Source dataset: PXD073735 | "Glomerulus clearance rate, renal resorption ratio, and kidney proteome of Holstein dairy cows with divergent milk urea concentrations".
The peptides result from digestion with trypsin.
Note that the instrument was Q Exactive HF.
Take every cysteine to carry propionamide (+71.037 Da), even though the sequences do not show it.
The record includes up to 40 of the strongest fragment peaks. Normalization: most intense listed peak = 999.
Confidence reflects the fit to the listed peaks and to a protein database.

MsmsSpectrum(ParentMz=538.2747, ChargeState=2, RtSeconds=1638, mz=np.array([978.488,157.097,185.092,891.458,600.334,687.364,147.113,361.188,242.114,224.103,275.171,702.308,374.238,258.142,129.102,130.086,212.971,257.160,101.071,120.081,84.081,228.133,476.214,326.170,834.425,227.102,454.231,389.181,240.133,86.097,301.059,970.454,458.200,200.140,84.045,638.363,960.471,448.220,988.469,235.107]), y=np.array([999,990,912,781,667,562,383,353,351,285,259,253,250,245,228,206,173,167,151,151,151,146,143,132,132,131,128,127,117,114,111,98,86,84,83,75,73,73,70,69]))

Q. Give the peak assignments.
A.
* 978.488 = y9
* 157.097 = a2
* 185.092 = b2
* 891.458 = y8
* 600.334 = y5
* 687.364 = y6
* 147.113 = y1
* 361.188 = a4
* 242.114 = b3
* 224.103 = b3-H2O
* 275.171 = y2
* 702.308 = b7
* 374.238 = y3
* 258.142 = y2-NH3
* 129.102 = y1-H2O
* 130.086 = y1-NH3
* 257.160 = y2-H2O
* 101.071 = Q immonium
* 120.081 = F immonium
* 84.081 = K-NH3 immonium
* 228.133 = int VQ
* 476.214 = b5
* 326.170 = int PEV
* 834.425 = y7
* 227.102 = int PE
* 454.231 = int PEVQ
* 389.181 = b4
* 458.200 = b5-H2O
* 200.140 = int VQ-CO
* 84.045 = E-H2O immonium
* 960.471 = y9-H2O
* 448.220 = a5
* 235.107 = int FS

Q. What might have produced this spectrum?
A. PSGFSPEVQK (prob. 99%)

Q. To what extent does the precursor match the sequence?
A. The expected m/z is 538.2746, making the error +0.3 ppm.

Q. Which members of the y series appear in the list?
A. y1, y2, y3, y5, y6, y7, y8 and y9.

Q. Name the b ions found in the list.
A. b2, b3, b4, b5 and b7.